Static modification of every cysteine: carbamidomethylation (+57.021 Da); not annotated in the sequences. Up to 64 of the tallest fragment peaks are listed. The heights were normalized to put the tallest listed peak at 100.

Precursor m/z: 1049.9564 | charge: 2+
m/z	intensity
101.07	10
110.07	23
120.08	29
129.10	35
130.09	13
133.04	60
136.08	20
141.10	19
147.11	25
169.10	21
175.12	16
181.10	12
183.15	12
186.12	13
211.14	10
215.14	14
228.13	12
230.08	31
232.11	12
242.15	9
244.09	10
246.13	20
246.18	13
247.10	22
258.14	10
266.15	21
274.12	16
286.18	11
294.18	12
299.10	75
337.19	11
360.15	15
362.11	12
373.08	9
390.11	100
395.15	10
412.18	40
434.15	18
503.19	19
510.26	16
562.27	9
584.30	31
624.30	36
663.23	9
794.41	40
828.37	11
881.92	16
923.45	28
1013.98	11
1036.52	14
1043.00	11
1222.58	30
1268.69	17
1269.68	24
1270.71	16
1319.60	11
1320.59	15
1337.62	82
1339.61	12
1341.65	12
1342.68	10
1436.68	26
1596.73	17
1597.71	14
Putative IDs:
* DNCLCVN(+0.98)GEIEGLNDTFK, 99%
Mods: deamidation on N7
Calculated monoisotopic mass: 2097.8983 Da
Precursor mass error: -0.0 ppm
Intensity explained: 54%
Protein: Acidic leucine-rich nuclear phosphoprotein 32 family member E (ANP32E, Q9BTT0)
Protein's organism: Homo sapiens
Neutral mass: 2097.898 Da
Assigned peaks: 120.08 is imm. F, 129.10 is y1-H2O, 130.09 is y1-NH3, 133.04 is imm. C(cam), 147.11 is y1, 228.13 is internal LN, 230.08 is b2, 246.13 is internal CL-CO, 274.12 is internal CL, 294.18 is y2, 362.11 is a3, 373.08 is b3-NH3, 390.11 is b3, 434.15 is internal CLC, 503.19 is b4, 510.26 is y4, 624.30 is y5, 663.23 is b5, 794.41 is y7, 923.45 is y8, 1036.52 is y9, 1222.58 is y11, 1319.60 is y12-H2O, 1320.59 is y12-NH3, 1337.62 is y12, 1436.68 is y13, 1596.73 is y14

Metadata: Taxon: Homo sapiens. Experimental condition: run type: fraction series; strain: MHCC97H; material: cells; health: hepatocellular carcinoma; method: Q Exactive, data-dependent LC-MS/MS. Tandem mass spectra were obtained by HCD.